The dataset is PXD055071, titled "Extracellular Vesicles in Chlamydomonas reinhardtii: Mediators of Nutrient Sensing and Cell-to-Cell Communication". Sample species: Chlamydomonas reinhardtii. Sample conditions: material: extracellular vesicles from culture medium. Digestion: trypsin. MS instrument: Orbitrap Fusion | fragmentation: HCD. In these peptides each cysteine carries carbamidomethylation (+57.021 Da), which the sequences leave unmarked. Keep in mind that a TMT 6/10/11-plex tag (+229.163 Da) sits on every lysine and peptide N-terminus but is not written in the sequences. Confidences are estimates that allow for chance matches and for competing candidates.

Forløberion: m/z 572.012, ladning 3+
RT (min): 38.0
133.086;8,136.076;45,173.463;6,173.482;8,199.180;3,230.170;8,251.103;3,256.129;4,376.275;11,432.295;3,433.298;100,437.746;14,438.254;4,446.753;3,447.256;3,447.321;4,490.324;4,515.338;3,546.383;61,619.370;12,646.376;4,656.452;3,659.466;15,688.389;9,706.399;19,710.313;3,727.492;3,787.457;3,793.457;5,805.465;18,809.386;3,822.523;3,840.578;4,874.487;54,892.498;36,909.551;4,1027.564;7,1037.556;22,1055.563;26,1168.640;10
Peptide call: FLESVSYLLGK (firm)
Calculated mass: 1713.0119 Da
Matched intensity: 84%
Backbone bonds with an ion: 9 of 10
Taxon: Chlamydomonas reinhardtii
Observed mass: 1713.014 Da
Order taken from the database: F1-L2
Fragment assignments: 136.076 = imm. Y, 230.170 = tag ion, 251.103 = int SY, 376.275 = y1, 433.298 = y2, 490.324 = b2, 546.383 = y3, 619.370 = b3, 659.466 = y4, 688.389 = b4-H2O, 706.399 = b4, 787.457 = b5-H2O, 805.465 = b5, 822.523 = y5, 874.487 = b6-H2O, 892.498 = b6, 909.551 = y6, 1027.564 = a7, 1037.556 = b7-H2O, 1055.563 = b7, 1168.640 = b8